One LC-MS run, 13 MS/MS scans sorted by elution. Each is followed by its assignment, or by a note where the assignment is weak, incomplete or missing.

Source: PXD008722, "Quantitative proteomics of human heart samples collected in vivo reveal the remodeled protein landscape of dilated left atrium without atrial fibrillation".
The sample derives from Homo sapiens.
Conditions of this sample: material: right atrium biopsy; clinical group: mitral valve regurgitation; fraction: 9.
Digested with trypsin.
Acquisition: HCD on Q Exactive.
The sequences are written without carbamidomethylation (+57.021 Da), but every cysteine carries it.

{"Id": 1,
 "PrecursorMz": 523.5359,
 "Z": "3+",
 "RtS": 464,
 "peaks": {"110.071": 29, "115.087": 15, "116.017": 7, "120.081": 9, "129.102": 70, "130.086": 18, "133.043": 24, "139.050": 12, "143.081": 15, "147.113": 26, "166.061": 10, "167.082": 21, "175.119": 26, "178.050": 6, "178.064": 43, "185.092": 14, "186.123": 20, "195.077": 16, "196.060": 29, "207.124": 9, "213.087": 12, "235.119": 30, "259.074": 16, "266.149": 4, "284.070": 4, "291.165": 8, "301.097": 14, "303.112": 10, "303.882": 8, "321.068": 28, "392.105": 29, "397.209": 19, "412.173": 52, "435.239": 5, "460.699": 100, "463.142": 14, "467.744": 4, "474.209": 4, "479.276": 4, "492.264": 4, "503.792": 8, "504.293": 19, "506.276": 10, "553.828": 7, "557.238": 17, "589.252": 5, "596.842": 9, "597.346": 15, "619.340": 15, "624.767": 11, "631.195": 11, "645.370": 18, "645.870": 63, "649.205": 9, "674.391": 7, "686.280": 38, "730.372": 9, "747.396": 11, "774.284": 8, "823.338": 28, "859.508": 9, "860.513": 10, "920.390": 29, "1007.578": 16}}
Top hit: unknown

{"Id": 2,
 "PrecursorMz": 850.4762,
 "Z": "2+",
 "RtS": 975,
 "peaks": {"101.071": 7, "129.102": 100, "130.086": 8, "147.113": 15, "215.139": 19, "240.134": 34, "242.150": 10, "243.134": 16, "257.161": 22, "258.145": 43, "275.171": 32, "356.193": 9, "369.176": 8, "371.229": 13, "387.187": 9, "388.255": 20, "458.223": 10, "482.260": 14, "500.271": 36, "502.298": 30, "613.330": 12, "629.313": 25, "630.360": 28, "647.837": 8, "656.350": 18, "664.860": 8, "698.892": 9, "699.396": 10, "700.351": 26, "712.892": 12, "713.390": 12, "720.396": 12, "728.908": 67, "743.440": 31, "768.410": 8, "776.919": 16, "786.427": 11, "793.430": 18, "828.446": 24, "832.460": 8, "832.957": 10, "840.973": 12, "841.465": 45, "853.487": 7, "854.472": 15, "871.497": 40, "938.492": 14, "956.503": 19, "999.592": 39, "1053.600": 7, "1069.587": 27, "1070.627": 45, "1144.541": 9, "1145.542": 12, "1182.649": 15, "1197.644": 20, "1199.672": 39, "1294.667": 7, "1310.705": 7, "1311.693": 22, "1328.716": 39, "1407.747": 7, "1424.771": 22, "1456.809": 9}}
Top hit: LEKEEAKQIQNLQK picked at isotope +1
Conf.: almost certain, 99%
Formula: C73H127N21O25 | Monoisotopic mass: 1697.9312 Da | Source protein: cAMP-dependent protein kinase type I-alpha regulatory subunit (PRKAR1A, P10644) | Order not shown by the fragments: none
Matched peaks: 101.071 imm. Q; 129.102 y1-H2O; 130.086 y1-NH3; 147.113 y1; 215.139 a2; 242.150 int. QI; 243.134 b2; 257.161 y2-H2O; 258.145 y2-NH3; 275.171 y2; 356.193 int. IQN; 369.176 int. EKE-H2O; 371.229 b3; 387.187 int. EKE; 388.255 y3; 458.223 int. KEEA; 482.260 b4-H2O; 500.271 b4; 502.298 y4; 613.330 y5-NH3; 629.313 b5; 630.360 y5; 647.837 b11-NH3++; 656.350 b11++; 664.860 y11++; 700.351 b6; 712.892 b12++; 713.390 b12++ 13C; 720.396 y12-NH3++; 728.908 y12++; 743.440 y6; 768.410 b13-NH3++; 776.919 b13++; 793.430 y13++; 828.446 b7; 840.973 precursor-H2O++; 841.465 precursor-NH3++; 854.472 y7-NH3; 871.497 y7; 938.492 b8-H2O; 956.503 b8; 999.592 y8; 1053.600 y9-NH3; 1069.587 b9; 1070.627 y9; 1182.649 y10-NH3; 1197.644 b10; 1199.672 y10; 1294.667 b11-NH3; 1310.705 y11-H2O; 1311.693 b11; 1328.716 y11; 1407.747 b12-NH3; 1424.771 b12; 1456.809 y12

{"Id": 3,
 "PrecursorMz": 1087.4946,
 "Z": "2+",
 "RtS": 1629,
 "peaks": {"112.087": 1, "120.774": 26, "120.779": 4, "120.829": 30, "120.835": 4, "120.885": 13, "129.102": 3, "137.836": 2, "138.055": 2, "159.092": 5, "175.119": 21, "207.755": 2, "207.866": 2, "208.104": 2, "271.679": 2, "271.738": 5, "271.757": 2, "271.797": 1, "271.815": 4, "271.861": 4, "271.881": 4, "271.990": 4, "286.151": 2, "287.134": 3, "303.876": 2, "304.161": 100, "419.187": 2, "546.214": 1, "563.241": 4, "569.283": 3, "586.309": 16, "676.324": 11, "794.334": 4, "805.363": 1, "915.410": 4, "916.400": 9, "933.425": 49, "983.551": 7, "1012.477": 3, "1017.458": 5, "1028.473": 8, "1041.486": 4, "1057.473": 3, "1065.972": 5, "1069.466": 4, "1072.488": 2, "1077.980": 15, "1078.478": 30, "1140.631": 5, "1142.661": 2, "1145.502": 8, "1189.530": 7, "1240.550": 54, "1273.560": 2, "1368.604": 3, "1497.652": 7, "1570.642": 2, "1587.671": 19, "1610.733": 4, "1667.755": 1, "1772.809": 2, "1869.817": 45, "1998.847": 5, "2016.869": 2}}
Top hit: VGWSRPGCQPDQELGSDER picked at isotope +1
Conf.: almost certain, 99%
Formula: C89H137N29O33S | Monoisotopic mass: 2171.9654 Da | Source protein: Ryanodine receptor 2 (RYR2, Q92736) | Order not shown by the fragments: V1-G2, W3-R5, P6-C8, P10-D11
Matched peaks: 112.087 imm. R-NH3; 129.102 a2; 159.092 imm. W; 175.119 y1; 286.151 y2-H2O; 287.134 y2-NH3; 304.161 y2; 419.187 y3; 546.214 y5-NH3; 563.241 y5; 569.283 b5-NH3; 586.309 b5; 676.324 y6; 794.334 y14++; 805.363 y7; 915.410 y8-H2O; 916.400 y8-NH3; 933.425 y8; 1028.473 b9; 1077.980 precursor-H2O++; 1078.478 precursor-NH3++; 1145.502 y10; 1240.550 b11; 1273.560 y11; 1368.604 b12; 1497.652 b13; 1570.642 y14-NH3; 1587.671 y14; 1610.733 b14; 1667.755 b15; 1869.817 b17; 1998.847 b18; 2016.869 y17

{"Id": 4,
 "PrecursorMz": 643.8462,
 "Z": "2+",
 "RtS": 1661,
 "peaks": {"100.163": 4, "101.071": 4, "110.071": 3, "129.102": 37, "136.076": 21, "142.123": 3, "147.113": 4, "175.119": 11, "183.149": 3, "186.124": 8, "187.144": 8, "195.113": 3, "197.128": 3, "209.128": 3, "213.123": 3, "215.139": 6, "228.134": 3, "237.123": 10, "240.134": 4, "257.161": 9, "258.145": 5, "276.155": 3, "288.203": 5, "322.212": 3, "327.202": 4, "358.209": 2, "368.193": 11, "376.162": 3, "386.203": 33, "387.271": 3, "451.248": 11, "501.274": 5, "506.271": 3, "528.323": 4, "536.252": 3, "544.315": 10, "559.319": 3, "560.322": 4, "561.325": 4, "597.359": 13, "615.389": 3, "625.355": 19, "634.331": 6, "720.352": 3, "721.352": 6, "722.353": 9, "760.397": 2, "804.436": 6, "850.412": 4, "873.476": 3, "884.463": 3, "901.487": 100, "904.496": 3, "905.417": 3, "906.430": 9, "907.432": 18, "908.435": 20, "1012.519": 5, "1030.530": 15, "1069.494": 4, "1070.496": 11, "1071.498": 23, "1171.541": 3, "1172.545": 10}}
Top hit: AGKEPGLQIW(diox)R
Conf.: highly likely, 90%
Formula: C57H91N17O17 | Monoisotopic mass: 1285.6779 Da | Order not shown by the fragments: A1-K3, G6-L7, I9-W10
Matched peaks: 101.071 a2; 175.119 y1; 240.134 b3-NH3; 257.161 b3; 358.209 a4; 368.193 b4-H2O; 376.162 y2-NH3; 386.203 b4; 451.248 y7++; 506.271 y3; 634.331 y4; 804.436 y6; 884.463 y7-NH3; 901.487 y7; 1012.519 y8-H2O; 1030.530 y8

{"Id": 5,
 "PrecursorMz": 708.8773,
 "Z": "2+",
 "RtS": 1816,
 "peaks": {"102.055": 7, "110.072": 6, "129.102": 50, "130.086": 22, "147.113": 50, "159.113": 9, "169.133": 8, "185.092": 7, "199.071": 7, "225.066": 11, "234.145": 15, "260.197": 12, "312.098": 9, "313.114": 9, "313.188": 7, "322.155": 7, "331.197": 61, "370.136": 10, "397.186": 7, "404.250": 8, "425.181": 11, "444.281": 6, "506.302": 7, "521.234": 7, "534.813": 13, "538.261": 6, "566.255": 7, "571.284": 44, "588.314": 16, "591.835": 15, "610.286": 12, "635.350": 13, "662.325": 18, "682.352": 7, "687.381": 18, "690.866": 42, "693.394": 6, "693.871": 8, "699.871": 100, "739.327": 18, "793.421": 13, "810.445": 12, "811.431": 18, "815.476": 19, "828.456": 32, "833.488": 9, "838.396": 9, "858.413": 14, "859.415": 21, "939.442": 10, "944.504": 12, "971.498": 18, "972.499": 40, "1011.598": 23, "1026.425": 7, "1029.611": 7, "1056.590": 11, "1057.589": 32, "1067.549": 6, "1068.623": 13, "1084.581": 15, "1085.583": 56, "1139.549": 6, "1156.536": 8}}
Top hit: ESNGPVKVW(ox)GSIK
Conf.: highly likely, 90%
Formula: C63H101N17O20 | Monoisotopic mass: 1415.7409 Da | Source protein: Superoxide dismutase [Cu-Zn] (SOD1, P00441) | Order not shown by the fragments: E1-G4, P5-V6, K7-V8, G10-S11
Matched peaks: 102.055 a1; 129.102 y1-H2O; 130.086 y1-NH3; 147.113 y1; 199.071 b2-H2O; 260.197 y2; 313.114 b3-H2O; 370.136 b4-H2O; 404.250 y4; 506.302 y9-H2O++; 534.813 y10-H2O++; 566.255 b6-H2O; 588.314 y5-H2O; 591.835 y11-H2O++; 635.350 y12-H2O++; 687.381 y6-H2O; 699.871 precursor-H2O++; 793.421 b8-H2O; 811.431 b8; 815.476 y7-H2O; 833.488 y7; 1011.598 y9-H2O; 1029.611 y9; 1068.623 y10-H2O; 1139.549 b11-H2O

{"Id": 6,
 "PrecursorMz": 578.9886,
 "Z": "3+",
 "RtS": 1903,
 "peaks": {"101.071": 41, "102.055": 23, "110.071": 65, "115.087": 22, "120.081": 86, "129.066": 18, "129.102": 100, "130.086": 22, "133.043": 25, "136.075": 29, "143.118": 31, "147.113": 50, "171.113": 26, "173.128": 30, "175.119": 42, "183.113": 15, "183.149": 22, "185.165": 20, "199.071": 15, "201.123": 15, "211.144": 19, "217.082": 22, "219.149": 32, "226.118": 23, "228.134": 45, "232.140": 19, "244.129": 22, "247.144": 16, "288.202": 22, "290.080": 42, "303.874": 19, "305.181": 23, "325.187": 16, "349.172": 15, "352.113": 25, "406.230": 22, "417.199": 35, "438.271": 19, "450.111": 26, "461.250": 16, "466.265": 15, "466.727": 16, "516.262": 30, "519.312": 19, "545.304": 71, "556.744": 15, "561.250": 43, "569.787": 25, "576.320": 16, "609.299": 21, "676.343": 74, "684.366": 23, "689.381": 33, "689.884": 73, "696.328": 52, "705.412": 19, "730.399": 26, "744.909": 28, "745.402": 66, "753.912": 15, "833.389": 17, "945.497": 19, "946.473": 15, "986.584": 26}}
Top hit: GAVQGGLDTTKSVLTGTK picked at isotope +2
Conf.: highly likely, 90%
Formula: C73H129N21O27 | Monoisotopic mass: 1731.9367 Da | Source protein: Perilipin-4 (PLIN4, Q96Q06) | Order not shown by the fragments: G1-A2, G5-K11, S12-V13, G16-T17
Matched peaks: 101.071 a2; 129.066 b2; 129.102 y1-H2O; 130.086 y1-NH3; 147.113 y1; 228.134 b3; 305.181 y3; 406.230 y4; 519.312 y5; 689.381 y14++; 689.884 y14++ 13C; 705.412 y7

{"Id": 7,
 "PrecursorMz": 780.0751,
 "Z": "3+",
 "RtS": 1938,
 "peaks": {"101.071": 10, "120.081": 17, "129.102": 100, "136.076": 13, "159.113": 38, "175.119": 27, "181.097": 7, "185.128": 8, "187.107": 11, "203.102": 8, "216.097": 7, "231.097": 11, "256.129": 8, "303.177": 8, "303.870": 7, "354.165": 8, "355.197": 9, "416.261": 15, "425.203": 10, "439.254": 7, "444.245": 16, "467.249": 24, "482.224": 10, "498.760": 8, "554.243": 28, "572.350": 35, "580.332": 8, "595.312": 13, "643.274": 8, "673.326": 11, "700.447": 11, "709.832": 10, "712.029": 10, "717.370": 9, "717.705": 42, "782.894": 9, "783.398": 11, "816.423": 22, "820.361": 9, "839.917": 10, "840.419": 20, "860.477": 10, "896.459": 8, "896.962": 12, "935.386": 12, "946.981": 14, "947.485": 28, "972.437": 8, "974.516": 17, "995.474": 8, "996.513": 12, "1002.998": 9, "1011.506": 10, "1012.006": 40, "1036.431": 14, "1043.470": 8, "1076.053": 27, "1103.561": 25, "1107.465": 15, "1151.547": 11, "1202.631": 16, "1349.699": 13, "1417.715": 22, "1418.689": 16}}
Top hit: SVKETLNSQFVENCKGVIQR picked at isotope +2
Conf.: almost certain, 99%
Formula: C99H166N30O33S | Monoisotopic mass: 2335.1954 Da | Source protein: Mitochondrial ubiquitin ligase activator of NFKB 1 (MUL1, Q969V5) | Order not shown by the fragments: S1-V2, S8-Q9, G16-V17
Matched peaks: 101.071 imm. Q; 120.081 imm. F; 159.113 a2; 175.119 y1; 187.107 b2; 303.177 y2; 416.261 y3; 444.245 b4; 572.350 y5; 700.447 y6; 717.370 y18+++; 717.705 y18+++ 13C; 782.894 y13++; 783.398 y13++ 13C; 839.917 y14++; 840.419 y14++ 13C; 860.477 y7; 896.459 y15++; 896.962 y15++ 13C; 946.981 y16++; 947.485 y16++ 13C; 974.516 y8; 1002.998 y17-NH3++; 1011.506 y17++; 1012.006 y17++ 13C; 1103.561 y9; 1202.631 y10; 1349.699 y11

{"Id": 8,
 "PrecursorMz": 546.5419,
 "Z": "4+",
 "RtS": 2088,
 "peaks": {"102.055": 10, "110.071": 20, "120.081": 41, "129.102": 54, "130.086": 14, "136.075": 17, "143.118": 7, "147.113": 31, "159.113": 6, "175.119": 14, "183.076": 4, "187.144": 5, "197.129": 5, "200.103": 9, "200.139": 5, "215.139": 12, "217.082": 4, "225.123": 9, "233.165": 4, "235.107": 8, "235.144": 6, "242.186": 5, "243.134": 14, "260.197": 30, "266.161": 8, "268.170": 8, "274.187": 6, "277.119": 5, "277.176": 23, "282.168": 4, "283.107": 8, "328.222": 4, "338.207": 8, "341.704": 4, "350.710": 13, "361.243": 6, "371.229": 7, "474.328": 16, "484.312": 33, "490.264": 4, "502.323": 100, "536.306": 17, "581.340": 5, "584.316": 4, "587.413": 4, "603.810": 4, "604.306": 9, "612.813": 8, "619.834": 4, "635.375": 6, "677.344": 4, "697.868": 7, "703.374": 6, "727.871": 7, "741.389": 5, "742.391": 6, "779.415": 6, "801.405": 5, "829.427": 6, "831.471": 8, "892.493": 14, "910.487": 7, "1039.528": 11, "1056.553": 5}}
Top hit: HKTTIFTDAKESSTVFELK picked at isotope +1
Conf.: almost certain, 99%
Formula: C98H156N24O32 | Monoisotopic mass: 2181.1317 Da | Source protein: Elongin-B (ELOB, Q15370) | Order not shown by the fragments: H1-K2, T3-I5, S12-T14, F16-E17
Matched peaks: 102.055 imm. E; 110.071 imm. H; 120.081 imm. F; 129.102 y1-H2O; 130.086 y1-NH3; 147.113 y1; 242.186 y2-H2O; 260.197 y2; 266.161 b2; 282.168 b5-H2O++; 371.229 y3-H2O; 536.306 y4; 581.340 b5; 584.316 y10++; 619.834 y11++; 635.375 y5; 677.344 y12++; 727.871 y13++; 801.405 y14++; 910.487 y8; 1039.528 y9

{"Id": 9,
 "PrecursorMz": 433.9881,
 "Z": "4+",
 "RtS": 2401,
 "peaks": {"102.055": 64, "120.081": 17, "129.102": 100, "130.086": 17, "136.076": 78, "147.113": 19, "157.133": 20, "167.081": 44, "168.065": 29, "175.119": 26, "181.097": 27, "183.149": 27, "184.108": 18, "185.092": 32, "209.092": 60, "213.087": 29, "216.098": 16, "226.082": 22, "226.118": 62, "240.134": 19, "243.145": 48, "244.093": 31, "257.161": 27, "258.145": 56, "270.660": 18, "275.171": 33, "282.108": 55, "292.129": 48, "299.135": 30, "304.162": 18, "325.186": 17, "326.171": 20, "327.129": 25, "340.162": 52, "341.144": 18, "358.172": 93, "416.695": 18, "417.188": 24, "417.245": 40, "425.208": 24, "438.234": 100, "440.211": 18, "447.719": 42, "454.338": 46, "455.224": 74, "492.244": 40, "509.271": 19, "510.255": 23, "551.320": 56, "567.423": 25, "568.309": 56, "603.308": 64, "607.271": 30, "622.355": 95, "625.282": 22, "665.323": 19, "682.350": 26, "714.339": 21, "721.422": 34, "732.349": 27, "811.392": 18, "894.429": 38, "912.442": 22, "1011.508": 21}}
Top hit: NKDPLNETVVALYQK picked at isotope +1
Conf.: almost certain, 99%
Formula: C77H126N20O25 | Monoisotopic mass: 1730.9203 Da | Source protein: Myosin-6 (MYH6, P13533) | Order not shown by the fragments: N1-K2
Matched peaks: 102.055 imm. E; 129.102 y1-H2O; 130.086 y1-NH3; 136.076 imm. Y; 147.113 y1; 185.092 int. DP-CO; 213.087 int. DP; 216.098 int. NE-CO; 226.082 int. NE-H2O; 226.118 b2-NH3; 243.145 b2; 244.093 int. NE; 257.161 y2-H2O; 258.145 y2-NH3; 275.171 y2; 292.129 int. YQ; 325.186 int. PLN; 326.171 int. DPL; 340.162 b3-H2O; 341.144 b3-NH3; 358.172 b3; 438.234 y3; 440.211 int. DPLN; 447.719 b8-H2O++; 455.224 b4; 551.320 y4; 568.309 b5; 622.355 y5; 665.323 b6-NH3; 682.350 b6; 721.422 y6; 811.392 b7; 894.429 b8-H2O; 912.442 b8; 1011.508 b9

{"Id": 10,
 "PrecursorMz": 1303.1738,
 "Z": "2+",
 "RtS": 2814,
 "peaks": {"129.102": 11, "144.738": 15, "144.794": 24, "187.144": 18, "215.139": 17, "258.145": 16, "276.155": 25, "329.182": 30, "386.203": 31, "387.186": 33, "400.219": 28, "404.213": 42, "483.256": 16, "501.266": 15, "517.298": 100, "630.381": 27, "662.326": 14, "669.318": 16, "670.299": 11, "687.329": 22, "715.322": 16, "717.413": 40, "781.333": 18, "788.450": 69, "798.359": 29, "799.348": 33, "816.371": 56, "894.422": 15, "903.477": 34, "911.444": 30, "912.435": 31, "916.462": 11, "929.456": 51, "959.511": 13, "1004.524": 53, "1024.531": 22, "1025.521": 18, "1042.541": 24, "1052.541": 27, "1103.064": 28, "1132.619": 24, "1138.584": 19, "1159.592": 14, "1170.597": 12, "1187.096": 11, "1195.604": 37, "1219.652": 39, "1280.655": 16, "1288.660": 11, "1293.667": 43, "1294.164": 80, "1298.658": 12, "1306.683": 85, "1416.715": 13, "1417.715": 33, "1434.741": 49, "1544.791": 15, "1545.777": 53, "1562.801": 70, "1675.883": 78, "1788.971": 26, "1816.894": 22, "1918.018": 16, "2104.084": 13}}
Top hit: TLNATGEEIIQQSSKTDASILQEK picked at isotope +1
Conf.: almost certain, 99%
Formula: C109H186N30O43 | Monoisotopic mass: 2603.3290 Da | Source protein: Dystrophin (DMD, P11532) | Order not shown by the fragments: T1-L2, G6-E7, E23-K24
Matched peaks: 129.102 y1-H2O; 187.144 a2; 215.139 b2; 258.145 y2-H2O; 276.155 y2; 329.182 b3; 386.203 y3-H2O; 387.186 y3-NH3; 400.219 b4; 404.213 y3; 483.256 b5-H2O; 501.266 b5; 517.298 y4; 630.381 y5; 669.318 b7-H2O; 670.299 b7-NH3; 687.329 b7; 717.413 y6; 788.450 y7; 798.359 b8-H2O; 799.348 b8-NH3; 816.371 b8; 903.477 y8; 911.444 b9-H2O; 912.435 b9-NH3; 929.456 b9; 959.511 y17++; 1004.524 y9; 1024.531 b10-H2O; 1025.521 b10-NH3; 1042.541 b10; 1052.541 y19++; 1103.064 y20++; 1132.619 y10; 1138.584 y21++; 1170.597 b11; 1187.096 y22-NH3++; 1195.604 y22++; 1219.652 y11; 1280.655 b12-H2O; 1293.667 precursor-H2O++; 1294.164 precursor-NH3++; 1298.658 b12; 1306.683 y12; 1417.715 y13-NH3; 1434.741 y13; 1544.791 y14-H2O; 1545.777 y14-NH3; 1562.801 y14; 1675.883 y15; 1788.971 y16; 1816.894 b17; 1918.018 y17; 2104.084 y19

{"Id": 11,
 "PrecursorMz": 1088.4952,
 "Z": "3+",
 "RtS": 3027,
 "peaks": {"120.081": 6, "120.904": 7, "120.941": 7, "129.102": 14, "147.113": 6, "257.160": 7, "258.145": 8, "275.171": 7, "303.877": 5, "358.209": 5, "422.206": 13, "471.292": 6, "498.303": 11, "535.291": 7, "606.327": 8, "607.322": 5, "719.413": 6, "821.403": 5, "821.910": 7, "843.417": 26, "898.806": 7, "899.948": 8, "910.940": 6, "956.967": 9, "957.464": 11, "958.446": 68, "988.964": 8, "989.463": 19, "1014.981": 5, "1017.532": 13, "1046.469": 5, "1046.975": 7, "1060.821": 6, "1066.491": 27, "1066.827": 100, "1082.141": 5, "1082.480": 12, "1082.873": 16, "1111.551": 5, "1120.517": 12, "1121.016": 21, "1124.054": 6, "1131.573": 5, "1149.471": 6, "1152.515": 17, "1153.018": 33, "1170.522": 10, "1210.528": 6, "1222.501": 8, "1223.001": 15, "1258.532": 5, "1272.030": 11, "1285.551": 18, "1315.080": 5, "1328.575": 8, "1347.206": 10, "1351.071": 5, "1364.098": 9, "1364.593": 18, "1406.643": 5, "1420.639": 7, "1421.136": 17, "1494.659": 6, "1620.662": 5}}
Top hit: IRLDETDDPDDYGDRESGCSFVLALM(ox)QK picked at isotope +2
Conf.: highly likely, 90%
Formula: C136H213N37O52S2 | Monoisotopic mass: 3260.4602 Da | Source protein: Calpain-1 catalytic subunit (CAPN1, P07384) | Order not shown by the fragments: I1-D4, E5-D7, P9-D10, Y12-D14, R15-F21
Matched peaks: 120.081 imm. F; 129.102 y1-H2O; 147.113 y1; 257.160 y2-H2O; 258.145 y2-NH3; 275.171 y2; 358.209 y3-CH4SO; 422.206 y3; 471.292 y4-CH4SO; 498.303 b4; 535.291 y4; 606.327 y5; 719.413 y6; 821.403 y14++; 821.910 y14++ 13C; 843.417 b7; 956.967 y17-CH4SO++; 957.464 y17-CH4SO++ 13C; 958.446 b8; 988.964 y17++; 989.463 y17++ 13C; 1046.469 y18++; 1046.975 y18++ 13C; 1066.491 precursor-CH4SO+++; 1066.827 precursor-CH4SO+++ 13C; 1082.141 precursor-NH3+++; 1082.480 precursor-NH3+++ 13C; 1120.517 y20-CH4SO++; 1121.016 y20-CH4SO++ 13C; 1152.515 y20++; 1153.018 y20++ 13C; 1170.522 b10; 1222.501 b21++; 1223.001 b21++ 13C; 1258.532 y22-H2O++; 1272.030 b22++; 1285.551 b11; 1328.575 b23++; 1364.098 b24++; 1364.593 b24++ 13C; 1420.639 b25++; 1421.136 b25++ 13C; 1620.662 b14

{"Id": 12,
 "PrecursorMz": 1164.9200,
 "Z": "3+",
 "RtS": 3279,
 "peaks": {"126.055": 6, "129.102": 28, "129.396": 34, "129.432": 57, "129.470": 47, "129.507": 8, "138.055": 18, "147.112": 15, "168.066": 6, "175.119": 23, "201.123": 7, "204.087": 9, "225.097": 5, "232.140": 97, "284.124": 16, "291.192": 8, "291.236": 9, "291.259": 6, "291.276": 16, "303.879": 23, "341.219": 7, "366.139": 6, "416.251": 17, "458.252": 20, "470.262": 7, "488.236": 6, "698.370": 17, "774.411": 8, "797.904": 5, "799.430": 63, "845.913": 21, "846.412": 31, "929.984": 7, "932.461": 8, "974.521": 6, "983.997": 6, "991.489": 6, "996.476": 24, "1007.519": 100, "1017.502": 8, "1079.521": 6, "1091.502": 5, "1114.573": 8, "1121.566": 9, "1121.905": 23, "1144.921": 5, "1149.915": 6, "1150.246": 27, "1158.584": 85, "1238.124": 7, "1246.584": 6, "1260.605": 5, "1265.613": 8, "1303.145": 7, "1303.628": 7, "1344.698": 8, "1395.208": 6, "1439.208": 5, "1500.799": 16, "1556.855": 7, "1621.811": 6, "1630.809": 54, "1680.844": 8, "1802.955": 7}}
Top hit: ELNDIRFEFTPGRDTAEGVSQELISAGLVDGR picked at isotope +1
Conf.: highly likely, 90%
Formula: C150H239N43O53 | Monoisotopic mass: 3490.7328 Da | Source protein: Serine/threonine-protein kinase OSR1 (OXSR1, O95747) | Order not shown by the fragments: L2-E8, F9-T10, P11-D14, T15-E17, G18-E22, S25-D30
Matched peaks: 175.119 y1; 232.140 y2; 341.219 int. AGLV; 774.411 y8; 845.913 b14++; 846.412 b14++ 13C; 996.476 b17++; 1017.502 b8; 1121.566 y31+++; 1121.905 y31+++ 13C; 1158.584 precursor-H2O+++; 1238.124 y24++; 1246.584 b22++; 1265.613 b10; 1500.799 y15; 1621.811 b30-H2O++; 1630.809 b30++

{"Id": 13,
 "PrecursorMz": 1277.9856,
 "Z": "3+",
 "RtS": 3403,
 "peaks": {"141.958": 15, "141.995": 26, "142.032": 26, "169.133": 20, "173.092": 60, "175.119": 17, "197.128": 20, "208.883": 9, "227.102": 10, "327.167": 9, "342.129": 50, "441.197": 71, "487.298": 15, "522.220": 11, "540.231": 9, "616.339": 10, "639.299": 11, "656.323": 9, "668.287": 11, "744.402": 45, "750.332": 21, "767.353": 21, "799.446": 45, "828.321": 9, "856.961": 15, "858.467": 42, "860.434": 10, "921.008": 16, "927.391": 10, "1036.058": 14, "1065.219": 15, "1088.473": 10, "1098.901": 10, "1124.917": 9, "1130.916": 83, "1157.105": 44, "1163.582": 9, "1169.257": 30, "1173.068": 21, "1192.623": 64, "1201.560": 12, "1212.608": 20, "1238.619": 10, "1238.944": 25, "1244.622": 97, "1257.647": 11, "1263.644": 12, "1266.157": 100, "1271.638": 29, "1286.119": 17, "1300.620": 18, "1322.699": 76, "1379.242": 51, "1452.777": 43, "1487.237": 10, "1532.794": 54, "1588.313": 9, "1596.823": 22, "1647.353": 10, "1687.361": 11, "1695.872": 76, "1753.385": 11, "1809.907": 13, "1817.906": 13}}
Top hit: VPEDPTQCFLLFANQTEKDIILREDLEELQAR picked at isotope +1
Conf.: almost certain, 99%
Formula: C168H268N44O56S | Monoisotopic mass: 3829.9197 Da | Source protein: NADH-cytochrome b5 reductase 1 (CYB5R1, Q9UHQ9) | Order not shown by the fragments: N14-Q15, T16-E17, I20-D25, L26-E27, L29-A31
Matched peaks: 169.133 a2; 175.119 y1; 197.128 b2; 227.102 int. PE; 327.167 int. PTQ; 342.129 int. PED; 441.197 b4; 487.298 y4; 540.231 int. PEDPT; 616.339 y5; 639.299 b6; 668.287 int. PEDPTQ; 750.332 b7-NH3; 767.353 b7; 799.446 y13++; 856.961 y14++; 858.467 y7; 921.008 y15++; 927.391 b8; 1036.058 y17++; 1157.105 y19++; 1169.257 y29+++; 1192.623 y20++; 1244.622 y31+++; 1257.647 y21-NH3++; 1266.157 y21++; 1271.638 precursor-H2O+++; 1300.620 b11; 1322.699 y22++; 1379.242 y23++; 1452.777 y24++; 1487.237 b25++; 1532.794 y25++; 1588.313 y26-NH3++; 1596.823 y26++; 1647.353 y27++; 1687.361 y28-NH3++; 1695.872 y28++; 1753.385 y29++; 1817.906 y30++